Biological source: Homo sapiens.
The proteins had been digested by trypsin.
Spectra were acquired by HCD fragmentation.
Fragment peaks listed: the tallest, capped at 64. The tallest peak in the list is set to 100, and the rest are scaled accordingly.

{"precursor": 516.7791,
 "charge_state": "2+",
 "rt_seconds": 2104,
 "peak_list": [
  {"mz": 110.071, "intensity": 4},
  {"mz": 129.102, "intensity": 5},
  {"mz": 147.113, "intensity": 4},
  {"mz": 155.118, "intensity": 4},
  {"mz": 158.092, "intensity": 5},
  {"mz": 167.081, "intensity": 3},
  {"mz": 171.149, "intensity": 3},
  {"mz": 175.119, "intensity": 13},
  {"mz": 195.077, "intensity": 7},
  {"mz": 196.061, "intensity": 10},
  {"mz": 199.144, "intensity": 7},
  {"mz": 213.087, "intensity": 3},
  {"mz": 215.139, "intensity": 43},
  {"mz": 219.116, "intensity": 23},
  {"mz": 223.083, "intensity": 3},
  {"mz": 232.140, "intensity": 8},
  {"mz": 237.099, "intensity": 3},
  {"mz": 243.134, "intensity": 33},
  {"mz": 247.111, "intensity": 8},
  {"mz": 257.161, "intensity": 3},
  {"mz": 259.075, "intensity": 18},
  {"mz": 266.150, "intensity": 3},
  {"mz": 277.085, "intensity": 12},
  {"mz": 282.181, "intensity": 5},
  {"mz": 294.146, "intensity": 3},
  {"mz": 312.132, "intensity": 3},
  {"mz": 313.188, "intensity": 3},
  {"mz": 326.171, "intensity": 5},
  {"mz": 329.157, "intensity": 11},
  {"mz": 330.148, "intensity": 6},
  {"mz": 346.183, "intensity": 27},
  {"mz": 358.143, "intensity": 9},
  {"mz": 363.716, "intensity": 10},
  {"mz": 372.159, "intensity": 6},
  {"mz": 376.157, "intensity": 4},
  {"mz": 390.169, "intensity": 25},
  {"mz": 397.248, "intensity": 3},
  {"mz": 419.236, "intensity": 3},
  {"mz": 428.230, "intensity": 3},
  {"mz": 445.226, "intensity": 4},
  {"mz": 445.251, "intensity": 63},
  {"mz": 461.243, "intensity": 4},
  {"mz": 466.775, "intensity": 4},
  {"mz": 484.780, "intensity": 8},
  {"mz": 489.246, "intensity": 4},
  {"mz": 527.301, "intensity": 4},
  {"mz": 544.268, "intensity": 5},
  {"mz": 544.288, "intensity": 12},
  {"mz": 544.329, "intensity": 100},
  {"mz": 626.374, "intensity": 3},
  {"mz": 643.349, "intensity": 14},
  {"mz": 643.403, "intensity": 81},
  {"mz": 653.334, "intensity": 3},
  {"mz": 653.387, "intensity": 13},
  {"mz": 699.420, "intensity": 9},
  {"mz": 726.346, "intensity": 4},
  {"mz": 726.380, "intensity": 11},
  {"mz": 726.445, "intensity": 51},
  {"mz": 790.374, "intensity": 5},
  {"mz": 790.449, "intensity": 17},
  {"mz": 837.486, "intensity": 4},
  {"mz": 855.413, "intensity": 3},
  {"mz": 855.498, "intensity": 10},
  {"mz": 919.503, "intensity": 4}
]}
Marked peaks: y1 = 175.119, y2 = 232.140, y3 = 346.183, y4 = 445.251, b2 = 243.134, b3 = 390.169, y1-17 = 158.092, y3-17 = 329.157, y4-17 = 428.230, b3-64 = 326.171, b3-18 = 372.159, a2 = 215.139, parent-64^2 = 484.780, internal VV-28 = 171.149, internal VV = 199.144, internal M(ox)V-28 = 219.116, internal M(ox)V = 247.111, internal EM(ox)-18 = 259.075, internal EM(ox) = 277.085, internal VVN = 313.188
Top candidate: LEM(ox)VVVNGR
Match confidence: firm, 99%
Calculated monoisotopic mass: 1031.5434 Da
Precursor mass error: +0.3 ppm
Protein: Neurofascin (NFASC, O94856)
Protein positions: 906-914
Organism: Homo sapiens
Residues the ladder does not order: L1-E2